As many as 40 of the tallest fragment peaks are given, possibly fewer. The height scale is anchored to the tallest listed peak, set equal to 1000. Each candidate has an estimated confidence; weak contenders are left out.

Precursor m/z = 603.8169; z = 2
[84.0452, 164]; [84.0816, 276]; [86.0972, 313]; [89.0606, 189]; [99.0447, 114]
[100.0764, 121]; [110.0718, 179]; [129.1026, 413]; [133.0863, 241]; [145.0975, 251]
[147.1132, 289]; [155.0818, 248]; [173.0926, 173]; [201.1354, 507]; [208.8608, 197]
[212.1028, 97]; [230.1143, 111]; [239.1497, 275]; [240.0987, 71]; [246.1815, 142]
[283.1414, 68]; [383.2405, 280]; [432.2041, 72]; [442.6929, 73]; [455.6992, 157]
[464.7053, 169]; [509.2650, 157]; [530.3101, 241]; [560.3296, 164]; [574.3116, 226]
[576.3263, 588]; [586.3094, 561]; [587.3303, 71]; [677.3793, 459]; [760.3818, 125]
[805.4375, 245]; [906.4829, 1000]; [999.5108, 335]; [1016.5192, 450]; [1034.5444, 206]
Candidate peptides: {"ATQTQFFHVK": "99%"}
Molecular formula: C56H83N15O15; Theoretical neutral mass: 1205.6193 Da; Error: -0.0 ppm; Backbone bonds with an ion: 8 of 9; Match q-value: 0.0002; Precursor neutral mass: 1205.619 Da
Peak identities:
* 147.1132 = y1
* 246.1815 = y2
* 383.2405 = y3
* 530.3101 = y4
* 677.3793 = y5
* 805.4375 = y6
* 906.4829 = y7
* 1034.5444 = y8
* 173.0926 = b2
* 129.1026 = y1-H2O
* 509.2650 = y8-NH3++
* 155.0818 = b2-H2O
* 283.1414 = b3-H2O
* 145.0975 = a2
* 212.1028 = int TQ-H2O
* 230.1143 = int TQ
* 432.2041 = int FFH
* 84.0452 = imm(Q-NH3)
* 84.0816 = imm(K-NH3)
* 110.0718 = imm(H)

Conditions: The sample was taken from Homo sapiens. Recorded for this sample: material: ovarian tumor tissue; clinical group: high-grade serous ovarian carcinoma; extract: MHC class I immunoprecipitated peptides (W6/32). No protease digestion was performed before the peptides were measured. Mass spectrometer: Q Exactive HF.